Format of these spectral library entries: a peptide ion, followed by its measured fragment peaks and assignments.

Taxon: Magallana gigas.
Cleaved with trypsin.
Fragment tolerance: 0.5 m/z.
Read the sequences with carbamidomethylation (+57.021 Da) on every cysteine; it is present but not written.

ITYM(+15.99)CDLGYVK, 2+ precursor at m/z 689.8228
262.28/7,
371.26/8,
409.32/16 <y(3)>,
466.30/7 <y(4)>,
499.22/9,
501.30/6 <y(8)²⁺>,
532.61/6,
537.29/24,
538.33/9,
568.48/9,
576.69/8,
579.40/8 <y(5)>,
582.92/92 <y(9)²⁺>,
600.40/8,
624.52/13 <y(10)-H2O²⁺>,
633.51/28 <y(10)²⁺>,
649.23/6,
653.91/7,
655.02/6,
657.72/16,
658.53/7,
663.62/15,
665.40/35,
666.55/19,
667.66/8,
669.52/6,
671.58/21,
672.55/22,
673.50/6,
678.37/13,
680.30/57,
681.04/100 <prec-H2O²⁺>,
682.08/5,
695.47/6,
713.51/7,
736.42/11,
737.50/8,
778.48/21,
779.52/9,
794.36/7,
800.34/8 <b(6)>,
819.59/8,
841.52/6,
849.50/10,
854.39/19 <y(7)>,
855.63/10,
879.51/33,
880.55/17,
881.55/6,
912.72/7,
913.52/7 <b(7)>,
953.47/7,
969.50/6,
970.44/6,
978.62/6,
1001.46/11 <y(8)>,
1007.54/17,
1008.52/10,
1064.46/6,
1078.69/7,
1116.56/7,
1164.51/15 <y(9)>,
1165.48/6 <y(9) iso1>,
1232.52/5 <b(10)>
Confidence: 99%

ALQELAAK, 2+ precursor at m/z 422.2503
129.11/5 <y(1)-H2O>,
157.15/17 <a(2)>,
185.14/22 <b(2)>,
199.17/7,
215.14/7,
218.12/6 <y(2)>,
227.17/9,
243.17/7,
285.10/7 <a(3)>,
286.19/5,
289.24/4 <y(3)>,
313.26/7 <b(3)>,
314.23/10,
317.30/32,
318.28/4,
321.26/7,
330.32/34 <y(6)²⁺>,
338.33/4,
356.26/4,
385.35/20,
386.55/8,
394.35/4,
399.44/8,
401.61/4,
402.36/4 <y(4)>,
404.16/8,
405.06/4,
409.97/6,
410.80/6,
413.04/31 <prec-H2O²⁺>,
413.82/23,
415.30/4,
416.11/7,
453.23/6,
454.47/5,
506.77/5,
511.38/48,
512.29/7,
518.34/9,
519.18/10,
524.56/5,
525.39/5,
526.19/25,
527.13/8,
529.26/8,
531.28/31 <y(5)>,
532.25/5 <y(5) iso1>,
544.18/4,
555.30/5 <b(5)>,
558.33/18,
559.33/6,
575.56/5,
576.45/5,
582.46/4,
618.27/51,
625.35/7,
626.32/10 <b(6)>,
642.29/4 <y(6)-NH3>,
659.37/100 <y(6)>,
660.35/18 <y(6) iso1>,
696.34/6,
697.36/7 <b(7)>,
769.37/25,
770.39/11
Confidence: 99%

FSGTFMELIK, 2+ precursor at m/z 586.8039
207.10/4 <a(2)>,
235.10/7 <b(2)>,
288.25/2,
373.30/3 <y(3)>,
375.22/4 <b(4)-H2O>,
376.26/1 <b(4)-H2O iso1>,
385.27/9,
386.30/15,
387.29/4,
393.25/3 <b(4)>,
456.32/2,
460.63/2,
468.45/2,
469.40/2,
484.26/1,
486.44/1,
502.34/4 <y(4)>,
503.47/1 <y(4) iso1>,
504.39/2,
512.11/2,
522.21/3 <b(5)-H2O>,
529.42/2,
539.28/1,
540.21/3 <b(5)>,
541.29/2,
542.26/2,
551.38/2,
552.30/2,
554.38/1,
558.40/2,
564.50/2,
568.49/14,
569.30/13,
570.33/3,
574.29/1,
575.15/2,
577.84/100 <prec-H2O²⁺>,
578.82/3,
633.37/8 <y(5)>,
634.37/2 <y(5) iso1>,
653.30/2,
689.38/2,
760.42/2,
771.48/6,
780.44/16 <y(6)>,
781.45/4 <y(6) iso1>,
795.45/2,
796.47/3,
797.45/2,
881.44/4 <y(7)>,
882.49/2 <y(7) iso1>,
895.48/2,
909.56/1,
910.50/2,
913.39/2,
920.49/2,
938.46/30 <y(8)>,
939.48/11 <y(8) iso1>,
1007.43/2,
1008.47/4,
1009.47/2,
1025.48/6 <y(9)>,
1026.48/7 <b(9)>,
1027.45/3 <b(9) iso1>
Confidence: 99%

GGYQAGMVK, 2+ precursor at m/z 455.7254
136.09/9 <immonium Y>,
147.09/8 <y(1)>,
173.15/3,
186.06/5,
201.11/7,
202.05/5,
246.24/14 <y(2)>,
278.16/17 <b(3)>,
282.23/5,
292.17/7,
295.17/3,
344.81/5,
355.34/9,
377.33/9 <y(3)>,
378.32/3 <y(3) iso1>,
389.35/3,
390.39/7,
398.89/86 <y(7)²⁺>,
406.20/20 <b(4)>,
407.27/3 <b(4) iso1>,
415.27/8,
427.26/4 <y(8)²⁺>,
432.10/7,
433.23/3,
434.35/49 <y(4)>,
435.27/5 <y(4) iso1>,
437.44/23,
438.27/10,
443.01/14,
443.65/9,
446.47/100 <prec-H2O²⁺>,
447.31/32,
449.03/10,
477.23/20 <b(5)>,
478.22/6 <b(5) iso1>,
495.25/16,
496.26/3,
505.23/55 <y(5)>,
506.24/9 <y(5) iso1>,
534.13/6,
607.35/3,
610.30/16,
611.27/9,
616.37/4 <y(6)-NH3>,
633.31/44 <y(6)>,
634.36/9 <y(6) iso1>,
647.25/3 <b(7)-H2O>,
648.26/3,
650.36/3,
665.22/17 <b(7)>,
666.22/3 <b(7) iso1>,
708.37/10,
709.38/30,
710.38/10,
724.39/6,
725.34/3,
746.38/4 <b(8)-H2O>,
747.35/3,
763.37/3,
764.35/28 <b(8)>,
765.36/11 <b(8) iso1>,
796.42/18 <y(7)>,
797.40/7 <y(7) iso1>,
806.39/3
Confidence: 99%